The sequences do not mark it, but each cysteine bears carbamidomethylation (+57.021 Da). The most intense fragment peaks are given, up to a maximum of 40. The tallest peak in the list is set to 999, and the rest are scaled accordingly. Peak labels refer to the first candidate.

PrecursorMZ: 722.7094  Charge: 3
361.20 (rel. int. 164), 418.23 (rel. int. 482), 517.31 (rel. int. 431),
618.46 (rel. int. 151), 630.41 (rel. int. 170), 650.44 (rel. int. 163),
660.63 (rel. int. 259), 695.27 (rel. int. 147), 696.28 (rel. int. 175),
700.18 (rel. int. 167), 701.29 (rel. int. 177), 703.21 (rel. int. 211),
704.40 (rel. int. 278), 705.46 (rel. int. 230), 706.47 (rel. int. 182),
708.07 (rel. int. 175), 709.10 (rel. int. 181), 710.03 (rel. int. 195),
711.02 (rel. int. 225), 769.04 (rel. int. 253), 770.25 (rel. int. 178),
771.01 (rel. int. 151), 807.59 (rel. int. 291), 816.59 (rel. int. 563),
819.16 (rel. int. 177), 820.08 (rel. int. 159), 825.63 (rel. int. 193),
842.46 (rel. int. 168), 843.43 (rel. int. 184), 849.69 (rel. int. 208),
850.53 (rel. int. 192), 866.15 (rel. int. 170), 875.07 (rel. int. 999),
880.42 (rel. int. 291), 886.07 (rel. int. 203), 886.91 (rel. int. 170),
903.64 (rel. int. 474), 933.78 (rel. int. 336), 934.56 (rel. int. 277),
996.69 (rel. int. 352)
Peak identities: y2 (361.20), y3 (418.23), y4 (517.31), b10++ (618.46), y5 (630.41), b13++ (769.04), b14-H2O++ (816.59), b14++ (825.63), b15-H2O++ (866.15), b15++ (875.07), b16++ (903.64), b17++ (996.69)
Top hit: HIVEEELQQETLSIVGWR, 90%
Calculated mass: 2165.1117 Da
Precursor mass error: -2.4 ppm
Explained intensity: 43%
Measured neutral mass: 2165.106 Da
Residues whose order the peaks leave open: H1-E10, T11-S13

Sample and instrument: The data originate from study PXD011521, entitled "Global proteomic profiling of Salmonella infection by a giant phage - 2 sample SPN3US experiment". The enzyme used for digestion was trypsin. Spectra from LTQ Orbitrap Velos. Fragment tolerance: 0.5 m/z.